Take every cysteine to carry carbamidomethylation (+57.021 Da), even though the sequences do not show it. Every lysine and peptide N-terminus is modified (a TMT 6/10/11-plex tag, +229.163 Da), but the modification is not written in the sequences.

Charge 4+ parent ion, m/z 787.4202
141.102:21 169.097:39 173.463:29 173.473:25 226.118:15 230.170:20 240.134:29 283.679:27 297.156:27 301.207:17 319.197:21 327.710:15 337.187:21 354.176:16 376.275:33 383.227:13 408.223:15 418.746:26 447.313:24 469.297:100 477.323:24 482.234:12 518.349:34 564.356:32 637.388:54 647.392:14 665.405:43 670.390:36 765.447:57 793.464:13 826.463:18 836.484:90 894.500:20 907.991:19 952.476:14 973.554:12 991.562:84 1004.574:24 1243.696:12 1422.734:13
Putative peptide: APAPAQAPAPAAPQQQSENTPTQTSTK
Confidence: confident, 99%
Modifications: only the fixed ones | Monoisotopic mass: 3145.6410 Da | Precursor mass error: +3.4 ppm | Matched intensity: 75% | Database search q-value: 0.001 | Protein's organism: Chaetomium thermophilum | Stretches of unproven order: P2-A3, P4-A5, P8-A9, P10-A12, P13-Q16, S17-T20
Assigned peaks:
141.102 21 internal PA-CO
169.097 39 internal PA
173.463 29 ?
173.473 25 ?
226.118 15 internal PQ
230.170 20 cleaved tag
240.134 29 internal APA
283.679 27 ?
297.156 27 internal PAQ
301.207 17 b1
319.197 21 ?
327.710 15 ?
337.187 21 internal PAPA
354.176 16 internal PQQ
376.275 33 y1
383.227 13 ?
408.223 15 internal PAPAA
418.746 26 ?
447.313 24 ?
469.297 100 b3
477.323 24 y2
482.234 12 internal PQQQ
518.349 34 ?
564.356 32 y3
637.388 54 b5
647.392 14 y4-H2O
665.405 43 y4
670.390 36 ?
765.447 57 b6
793.464 13 y5
826.463 18 ?
836.484 90 b7
894.500 20 y6
907.991 19 ?
952.476 14 y15 2+
973.554 12 y7-H2O
991.562 84 y7
1004.574 24 b9
1243.696 12 b12
1422.734 13 y11

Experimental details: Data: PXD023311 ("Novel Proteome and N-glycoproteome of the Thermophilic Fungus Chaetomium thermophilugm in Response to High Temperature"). Taxonomy: Thermochaetoides thermophila. Experimental condition: strain: CGMCC 3.17990; material: mycelium; medium: CCM medium; time: 3 days growth; temperature: 30, 50 and 55 °C mixed in one TMT set; fraction: 1. The proteins were cleaved with trypsin. Note that the data were acquired on Q Exactive Plus with HCD fragmentation.